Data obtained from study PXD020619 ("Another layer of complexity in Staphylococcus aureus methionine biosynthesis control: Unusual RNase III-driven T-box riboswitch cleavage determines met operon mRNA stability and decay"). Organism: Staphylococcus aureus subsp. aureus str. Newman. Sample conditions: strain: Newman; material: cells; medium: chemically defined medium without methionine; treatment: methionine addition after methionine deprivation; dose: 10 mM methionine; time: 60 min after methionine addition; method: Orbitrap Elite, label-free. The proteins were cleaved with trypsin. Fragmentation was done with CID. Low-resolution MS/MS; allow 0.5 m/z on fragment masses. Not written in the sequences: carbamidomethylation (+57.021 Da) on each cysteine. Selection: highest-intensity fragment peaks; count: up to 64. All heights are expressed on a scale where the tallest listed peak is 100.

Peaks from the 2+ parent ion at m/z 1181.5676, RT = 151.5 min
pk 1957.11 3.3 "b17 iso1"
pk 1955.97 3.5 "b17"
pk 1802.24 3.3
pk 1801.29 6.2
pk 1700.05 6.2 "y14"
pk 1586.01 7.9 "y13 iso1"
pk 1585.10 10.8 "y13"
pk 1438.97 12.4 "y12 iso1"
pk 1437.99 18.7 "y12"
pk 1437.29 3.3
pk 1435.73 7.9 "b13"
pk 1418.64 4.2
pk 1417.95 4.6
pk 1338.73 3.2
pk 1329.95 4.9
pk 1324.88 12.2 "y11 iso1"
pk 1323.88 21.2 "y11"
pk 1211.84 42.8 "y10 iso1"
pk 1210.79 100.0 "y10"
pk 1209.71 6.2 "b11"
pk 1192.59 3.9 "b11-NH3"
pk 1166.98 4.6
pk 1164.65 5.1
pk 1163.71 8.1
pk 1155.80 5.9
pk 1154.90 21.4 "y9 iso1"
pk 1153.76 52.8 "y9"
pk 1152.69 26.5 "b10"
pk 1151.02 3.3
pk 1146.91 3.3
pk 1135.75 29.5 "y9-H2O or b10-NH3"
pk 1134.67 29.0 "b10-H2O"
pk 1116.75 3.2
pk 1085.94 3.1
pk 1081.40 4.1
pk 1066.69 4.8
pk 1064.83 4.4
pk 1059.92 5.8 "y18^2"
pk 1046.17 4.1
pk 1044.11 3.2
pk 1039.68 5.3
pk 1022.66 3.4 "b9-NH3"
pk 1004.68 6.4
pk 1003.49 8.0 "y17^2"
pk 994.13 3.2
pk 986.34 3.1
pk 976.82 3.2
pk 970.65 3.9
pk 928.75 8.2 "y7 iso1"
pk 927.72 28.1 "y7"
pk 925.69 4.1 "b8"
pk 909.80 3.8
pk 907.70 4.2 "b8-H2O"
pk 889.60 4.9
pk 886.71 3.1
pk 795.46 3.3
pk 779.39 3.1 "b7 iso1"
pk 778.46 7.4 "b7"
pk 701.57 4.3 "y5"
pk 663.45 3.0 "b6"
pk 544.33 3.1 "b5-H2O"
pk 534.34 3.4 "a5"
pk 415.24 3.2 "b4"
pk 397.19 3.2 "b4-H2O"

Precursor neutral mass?
(m/z − 1.00728) × 2 = 2361.121 Da.

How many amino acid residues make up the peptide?
20 residues in total.

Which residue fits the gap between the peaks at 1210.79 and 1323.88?
Peak-to-peak difference 113.09; matches leucine or isoleucine (L/I), residue mass 113.08.

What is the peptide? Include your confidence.
EDLGFTDFNLGPEPEFFLFK - 0.99

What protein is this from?
Glutamine synthetase (glnA, P0A040), residues 122 to 141 (not unique: other genes encoding it, 5).